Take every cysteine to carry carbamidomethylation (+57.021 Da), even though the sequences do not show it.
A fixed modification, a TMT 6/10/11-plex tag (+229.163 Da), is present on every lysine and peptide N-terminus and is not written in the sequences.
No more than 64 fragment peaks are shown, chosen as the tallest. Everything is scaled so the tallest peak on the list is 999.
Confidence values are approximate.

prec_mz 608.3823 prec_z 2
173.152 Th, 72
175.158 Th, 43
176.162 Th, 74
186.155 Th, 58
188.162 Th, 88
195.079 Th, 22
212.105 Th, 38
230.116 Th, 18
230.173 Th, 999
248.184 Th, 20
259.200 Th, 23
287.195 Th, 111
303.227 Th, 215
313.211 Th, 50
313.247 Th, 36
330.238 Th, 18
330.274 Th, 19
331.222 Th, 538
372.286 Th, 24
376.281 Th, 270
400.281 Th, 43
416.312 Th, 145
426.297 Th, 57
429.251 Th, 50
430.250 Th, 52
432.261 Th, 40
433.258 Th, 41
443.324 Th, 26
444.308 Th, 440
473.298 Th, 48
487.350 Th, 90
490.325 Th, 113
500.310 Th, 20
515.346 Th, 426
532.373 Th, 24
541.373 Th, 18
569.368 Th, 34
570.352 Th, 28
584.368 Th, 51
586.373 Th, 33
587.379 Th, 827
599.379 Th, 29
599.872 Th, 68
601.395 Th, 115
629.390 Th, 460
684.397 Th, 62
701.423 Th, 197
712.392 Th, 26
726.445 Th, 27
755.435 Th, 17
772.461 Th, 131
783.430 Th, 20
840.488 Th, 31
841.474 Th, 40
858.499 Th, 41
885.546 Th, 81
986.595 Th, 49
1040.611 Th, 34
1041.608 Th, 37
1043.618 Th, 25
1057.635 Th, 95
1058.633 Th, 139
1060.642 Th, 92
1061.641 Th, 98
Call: TLANPNK
Est. probability: 99%
Modifications: only the fixed ones | Monoisotopic mass: 1214.7389 Da | Precursor mass error: +9.2 ppm | Bonds covered: 6 of 6 | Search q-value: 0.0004 | Protein match: Glycolate oxidase iron-sulfur subunit (Dhaf_4384, B8FVI7) | Measured neutral mass: 1214.750 Da | Residues whose order the peaks leave open: none
Explained peaks:
- 376.281: y1
- 490.325: y2
- 587.379: y3
- 701.423: y4
- 772.461: y5
- 885.546: y6
- 331.222: b1
- 444.308: b2
- 515.346: b3
- 629.390: b4
- 726.445: b5
- 840.488: b6
- 473.298: y2-17
- 569.368: y3-18
- 570.352: y3-17
- 684.397: y4-17
- 755.435: y5-17
- 426.297: b2-18
- 303.227: a1
- 416.312: a2
- 487.350: a3
- 601.395: a4
- 599.379: prec-18^2+
- 599.872: prec-17^2+
- 212.105: NP internal
- 230.173: intact tag

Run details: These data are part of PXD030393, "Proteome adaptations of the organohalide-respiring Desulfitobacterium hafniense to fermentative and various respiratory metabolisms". The sample comes from Desulfitobacterium hafniense DCB-2. Sample details: strain: DCB-2; material: cells; extract: OFF-Gel peptide fraction; fraction: 12. The protease here was trypsin. These are HCD spectra acquired on Orbitrap Fusion Lumos.